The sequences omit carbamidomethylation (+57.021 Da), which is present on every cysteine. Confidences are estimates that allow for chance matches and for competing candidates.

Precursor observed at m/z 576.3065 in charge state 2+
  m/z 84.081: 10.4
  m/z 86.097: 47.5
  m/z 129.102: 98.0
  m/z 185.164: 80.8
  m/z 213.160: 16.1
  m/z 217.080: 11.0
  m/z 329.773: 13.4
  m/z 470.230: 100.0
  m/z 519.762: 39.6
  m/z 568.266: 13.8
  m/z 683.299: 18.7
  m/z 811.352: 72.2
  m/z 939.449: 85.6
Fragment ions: 84.081 [immonium K-NH3], 86.097 [immonium L/I], 185.164 [a2+], 213.160 [b2+], 470.230 [y7++], 519.762 [y8++], 568.266 [y4+], 683.299 [y5+], 811.352 [y6+], 939.449 [y7+]
Hits: {"IVKQDEYTR": "99%"}
Modifications: none
Error: +0.2 ppm
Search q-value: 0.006
Taxon: Mus musculus
Observed mass: 1150.598 Da
Order taken from the database: E6-R9

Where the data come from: The sample comes from Mus musculus. The study asks how plakoglobin, the dystrophin glycoprotein complex and the insulin receptor form a signaling assembly that controls mouse skeletal muscle size. Plakoglobin-containing protein complexes from mouse muscle were purified by chromatography (gel filtration, anion exchange or 6His-plakoglobin pull-down), separated by SDS-PAGE and identified by mass spectrometry. Recorded for this sample: extract: anion exchange (Resource Q) protein complex fraction, SDS-PAGE lane in-gel digest. Proteins were subjected to digestion with trypsin. How were the spectra acquired? On Q Exactive, using HCD.